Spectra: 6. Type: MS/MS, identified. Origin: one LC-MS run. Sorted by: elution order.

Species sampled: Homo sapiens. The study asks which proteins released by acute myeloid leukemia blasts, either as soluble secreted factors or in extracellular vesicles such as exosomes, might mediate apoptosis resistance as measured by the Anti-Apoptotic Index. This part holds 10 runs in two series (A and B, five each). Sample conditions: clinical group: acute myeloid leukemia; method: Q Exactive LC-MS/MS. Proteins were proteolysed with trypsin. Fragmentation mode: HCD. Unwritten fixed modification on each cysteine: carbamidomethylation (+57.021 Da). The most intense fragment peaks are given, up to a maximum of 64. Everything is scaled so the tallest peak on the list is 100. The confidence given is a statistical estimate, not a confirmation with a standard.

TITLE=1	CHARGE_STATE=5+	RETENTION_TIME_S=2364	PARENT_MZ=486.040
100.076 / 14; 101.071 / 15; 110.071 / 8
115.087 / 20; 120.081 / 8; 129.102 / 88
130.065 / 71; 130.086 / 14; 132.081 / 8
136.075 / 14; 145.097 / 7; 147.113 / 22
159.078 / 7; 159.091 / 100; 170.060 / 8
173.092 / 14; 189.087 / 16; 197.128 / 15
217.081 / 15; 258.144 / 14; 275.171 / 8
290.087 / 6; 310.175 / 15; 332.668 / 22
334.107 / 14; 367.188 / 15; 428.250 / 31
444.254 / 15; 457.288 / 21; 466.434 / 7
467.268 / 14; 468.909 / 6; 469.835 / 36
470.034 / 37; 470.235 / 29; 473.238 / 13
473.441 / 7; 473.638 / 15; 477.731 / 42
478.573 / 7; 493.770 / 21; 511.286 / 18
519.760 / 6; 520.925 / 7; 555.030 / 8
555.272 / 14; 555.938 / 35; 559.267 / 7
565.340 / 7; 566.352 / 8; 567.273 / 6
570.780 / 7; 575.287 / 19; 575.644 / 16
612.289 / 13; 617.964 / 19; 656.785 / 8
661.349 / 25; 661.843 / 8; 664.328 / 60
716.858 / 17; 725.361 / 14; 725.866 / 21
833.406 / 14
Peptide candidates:
1) KLGEM(+15.99)WSEQSAKDKQPYEQK, probability 90%
Chemical formula: C105H164N28O36S
Bond coverage: 9 of 19
Protein's organism: Homo sapiens
Fragment matches: imm W at 159.091; y1-H2O at 129.102; y5 at 664.328; y14 3+ at 555.938; b4 at 428.250; y11 2+ at 661.349; y5 2+ at 332.668; y1 at 147.113; y12 2+ isotope at 725.866; b5 at 575.287; y15 3+ at 617.964; b5-CH4SO at 511.286; y12-NH3 2+ at 716.858; parent-CH4SO 5+ 2nd isotope at 473.638; imm Q at 101.071; y1-NH3 at 130.086; internal GEM(+15.99) at 334.107; imm Y at 136.075; y14 2+ at 833.406; y2-NH3 at 258.144; y12 2+ at 725.361; parent-CH4SO 5+ at 473.238; y2 at 275.171; parent-CH4SO 5+ isotope at 473.441; y4 at 567.273

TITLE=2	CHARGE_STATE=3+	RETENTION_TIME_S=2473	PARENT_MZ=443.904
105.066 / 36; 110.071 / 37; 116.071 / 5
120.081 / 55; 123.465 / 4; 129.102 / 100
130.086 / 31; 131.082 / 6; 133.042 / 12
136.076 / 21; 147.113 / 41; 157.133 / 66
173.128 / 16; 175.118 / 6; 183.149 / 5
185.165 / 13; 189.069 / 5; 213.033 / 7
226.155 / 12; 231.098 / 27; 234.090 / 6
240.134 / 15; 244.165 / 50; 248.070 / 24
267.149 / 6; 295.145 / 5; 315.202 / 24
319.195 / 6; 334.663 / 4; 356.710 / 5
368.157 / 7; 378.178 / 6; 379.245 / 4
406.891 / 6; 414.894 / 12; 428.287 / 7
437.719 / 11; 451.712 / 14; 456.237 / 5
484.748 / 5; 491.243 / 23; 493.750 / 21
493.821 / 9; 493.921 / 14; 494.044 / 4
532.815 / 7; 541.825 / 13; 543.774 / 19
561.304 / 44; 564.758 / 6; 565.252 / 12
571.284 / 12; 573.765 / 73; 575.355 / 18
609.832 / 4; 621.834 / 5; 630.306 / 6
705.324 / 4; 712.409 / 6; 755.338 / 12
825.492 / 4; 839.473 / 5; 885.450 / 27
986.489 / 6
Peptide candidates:
1) SCEKIHFIAPK, probability 99%
Chemical formula: C60H96N16O16S
Bond coverage: 9 of 10
Protein's organism: Homo sapiens
Fragment matches: y1-H2O at 129.102; imm F at 120.081; y2 at 244.165; y1 at 147.113; imm H at 110.071; y1-NH3 at 130.086; y3 at 315.202; b2 at 248.070; b9 2+ at 543.774; y5 at 575.355; b7 2+ at 451.712; y9 2+ at 541.825; y2-H2O at 226.155; imm C(cam) at 133.042; y10 3+ at 414.894; y9-H2O 2+ at 532.815; y4 at 428.287; y6 at 712.409; b6 2+ at 378.178; y10 2+ at 621.834; y6 2+ at 356.710; y7 at 825.492; internal KIH at 379.245

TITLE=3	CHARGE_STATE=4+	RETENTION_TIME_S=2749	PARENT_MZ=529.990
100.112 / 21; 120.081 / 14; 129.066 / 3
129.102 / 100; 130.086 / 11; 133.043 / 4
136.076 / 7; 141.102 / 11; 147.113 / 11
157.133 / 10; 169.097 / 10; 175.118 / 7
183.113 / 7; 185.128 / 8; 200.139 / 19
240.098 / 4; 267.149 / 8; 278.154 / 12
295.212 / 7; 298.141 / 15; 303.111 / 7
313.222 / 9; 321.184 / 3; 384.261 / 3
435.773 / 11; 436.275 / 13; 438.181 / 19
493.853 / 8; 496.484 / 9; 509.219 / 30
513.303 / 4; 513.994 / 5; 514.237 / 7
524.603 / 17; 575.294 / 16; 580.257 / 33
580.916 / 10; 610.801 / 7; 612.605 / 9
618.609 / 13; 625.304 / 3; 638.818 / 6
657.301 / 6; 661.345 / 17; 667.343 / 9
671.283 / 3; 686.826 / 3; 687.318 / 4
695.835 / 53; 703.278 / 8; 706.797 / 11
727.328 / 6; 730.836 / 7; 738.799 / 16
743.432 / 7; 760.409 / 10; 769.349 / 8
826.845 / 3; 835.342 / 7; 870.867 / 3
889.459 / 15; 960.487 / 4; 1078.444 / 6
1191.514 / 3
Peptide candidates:
1) AKLAEQAERYDDM(+15.99)AACMK, probability 99%
Chemical formula: C86H141N25O31S3
Bond coverage: 12 of 17
Protein's organism: Homo sapiens
Fragment matches: y1-H2O at 129.102; b12 2+ at 695.835; y5 at 580.257; y4 at 509.219; b2 at 200.139; y3 at 438.181; y12 2+ at 738.799; y2 at 278.154; y1 at 147.113; y12-CH4SO 2+ at 706.797; y1-NH3 at 130.086; b3 at 313.222; y11 2+ at 703.278; b13 2+ at 769.349; internal AAC at 303.111; imm Y at 136.076; b3-H2O at 295.212; b2-NH3 at 183.113; parent-CH4SO 4+ at 513.994; imm C(cam) at 133.043; b5 at 513.303; b12-NH3 2+ at 687.318; b6 2+ at 321.184; b4 at 384.261; y11-CH4SO 2+ at 671.283; b12-H2O 2+ at 686.826

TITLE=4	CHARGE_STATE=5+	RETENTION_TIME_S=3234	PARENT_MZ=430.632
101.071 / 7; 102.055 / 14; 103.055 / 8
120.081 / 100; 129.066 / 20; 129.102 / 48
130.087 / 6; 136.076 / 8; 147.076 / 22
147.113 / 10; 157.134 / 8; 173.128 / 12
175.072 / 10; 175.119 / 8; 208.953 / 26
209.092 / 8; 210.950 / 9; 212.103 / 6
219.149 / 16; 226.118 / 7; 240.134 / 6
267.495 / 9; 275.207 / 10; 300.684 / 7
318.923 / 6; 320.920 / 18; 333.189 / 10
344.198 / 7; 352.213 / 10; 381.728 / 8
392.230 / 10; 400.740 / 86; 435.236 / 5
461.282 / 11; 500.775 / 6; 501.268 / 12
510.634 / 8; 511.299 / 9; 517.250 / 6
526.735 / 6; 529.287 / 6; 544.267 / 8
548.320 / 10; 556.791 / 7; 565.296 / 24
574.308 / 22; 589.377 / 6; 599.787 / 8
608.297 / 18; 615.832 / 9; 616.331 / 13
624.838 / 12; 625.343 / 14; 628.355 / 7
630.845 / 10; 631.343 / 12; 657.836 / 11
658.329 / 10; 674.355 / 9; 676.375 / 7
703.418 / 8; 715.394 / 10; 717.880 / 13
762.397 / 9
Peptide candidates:
1) SSWRVVSSIEQKTEGAEKK, probability 99%
Chemical formula: C92H153N27O32
Bond coverage: 10 of 18
Protein's organism: Homo sapiens
Fragment matches: y1-H2O at 129.102; y10-H2O 2+ at 565.296; a2 at 147.076; y10 2+ at 574.308; imm E at 102.055; b5 at 616.331; y13 2+ at 717.880; y11 2+ isotope at 631.343; y9-NH3 2+ at 501.268; y1 at 147.113; b6 at 715.394; y11 2+ at 630.845; b2 at 175.072; y2 at 275.207; y7 at 762.397; y12 2+ at 674.355; imm Q at 101.071; y1-NH3 at 130.087; y9-H2O 2+ at 500.775; internal SWRV at 529.287; b4 at 517.250
Likely co-fragmented peptide: NKLDFLRPYTVPNKKGTR/5 at m/z 430.25, with y1 at 175.119; y3 at 333.189; y4 at 461.282; y5 at 589.377; y6 at 703.418

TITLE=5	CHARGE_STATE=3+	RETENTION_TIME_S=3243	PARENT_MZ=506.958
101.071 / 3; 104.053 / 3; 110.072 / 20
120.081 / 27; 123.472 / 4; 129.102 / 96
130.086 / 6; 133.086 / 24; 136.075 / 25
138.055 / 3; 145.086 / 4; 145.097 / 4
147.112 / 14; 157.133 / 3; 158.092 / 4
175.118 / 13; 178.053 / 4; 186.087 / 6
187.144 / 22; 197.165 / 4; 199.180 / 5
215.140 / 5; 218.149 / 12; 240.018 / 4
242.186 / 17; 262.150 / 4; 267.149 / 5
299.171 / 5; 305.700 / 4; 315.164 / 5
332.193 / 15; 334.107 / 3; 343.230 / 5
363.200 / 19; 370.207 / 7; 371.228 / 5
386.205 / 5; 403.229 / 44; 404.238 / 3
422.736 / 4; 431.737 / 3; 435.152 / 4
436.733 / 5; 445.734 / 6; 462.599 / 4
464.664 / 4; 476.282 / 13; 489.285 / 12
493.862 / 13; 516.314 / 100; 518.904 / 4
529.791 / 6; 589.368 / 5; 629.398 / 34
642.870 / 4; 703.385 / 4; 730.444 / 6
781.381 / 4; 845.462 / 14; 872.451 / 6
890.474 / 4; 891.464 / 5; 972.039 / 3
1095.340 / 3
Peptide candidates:
1) LKTLAM(+15.99)DTILANAK, probability 99%
Chemical formula: C66H119N17O21S
Bond coverage: 11 of 13
Protein's organism: Homo sapiens
Fragment matches: y5 at 516.314; y1-H2O at 129.102; y4 at 403.229; y6 at 629.398; internal TL-CO at 187.144; b2 at 242.186; y3 at 332.193; y8 at 845.462; y1 at 147.112; y2 at 218.149; internal LANA at 370.207; internal AN at 186.087; b8 2+ at 445.734; y7 at 730.444; b8-H2O at 872.451; y1-NH3 at 130.086; b3 at 343.230; internal LAN at 299.171; y3-NH3 at 315.164; y4-NH3 at 386.205; internal TL at 215.140; b8-H2O 2+ at 436.733; b8 at 890.474; internal AN-CO at 158.092; y13 2+ at 703.385; internal AM(+15.99)DT at 435.152; internal AM(+15.99)D at 334.107; imm M at 104.053

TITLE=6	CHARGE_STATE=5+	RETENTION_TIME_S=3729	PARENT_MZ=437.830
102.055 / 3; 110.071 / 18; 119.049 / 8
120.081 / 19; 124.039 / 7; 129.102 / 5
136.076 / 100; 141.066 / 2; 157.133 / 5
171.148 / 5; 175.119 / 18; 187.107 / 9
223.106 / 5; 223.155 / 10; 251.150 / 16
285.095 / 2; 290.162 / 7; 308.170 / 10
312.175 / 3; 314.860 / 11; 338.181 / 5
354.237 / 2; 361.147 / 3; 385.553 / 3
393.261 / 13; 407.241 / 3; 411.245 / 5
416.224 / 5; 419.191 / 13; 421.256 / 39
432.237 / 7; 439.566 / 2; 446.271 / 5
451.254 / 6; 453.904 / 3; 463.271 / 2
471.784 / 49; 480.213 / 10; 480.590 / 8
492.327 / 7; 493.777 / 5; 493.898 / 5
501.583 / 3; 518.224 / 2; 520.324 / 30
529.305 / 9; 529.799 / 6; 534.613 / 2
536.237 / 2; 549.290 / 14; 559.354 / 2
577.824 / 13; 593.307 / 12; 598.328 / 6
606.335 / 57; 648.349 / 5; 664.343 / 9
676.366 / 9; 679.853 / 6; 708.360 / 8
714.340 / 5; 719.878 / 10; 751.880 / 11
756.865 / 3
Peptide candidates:
1) HIGLVYSGM(+15.99)GPDYRVLVHR, probability 90%
Chemical formula: C98H153N29O26S
Bond coverage: 13 of 18
Protein's organism: Homo sapiens
Fragment matches: imm Y at 136.076; y10 2+ at 606.335; y7 2+ at 471.784; b4 at 421.256; b5 at 520.324; imm H at 110.071; y1 at 175.119; b2 at 251.150; y9 2+ at 577.824; a4 at 393.261; y13 2+ at 751.880; y7 3+ at 314.860; b3 at 308.170; a2 at 223.155; y13-CH4SO 2+ at 719.878; y12-CH4SO 2+ at 676.366; y12 2+ at 708.360; a5 at 492.327; b3-H2O at 290.162; y11 2+ at 679.853; y3 at 411.245; y2 at 312.175; y9 3+ at 385.553; y7-NH3 2+ at 463.271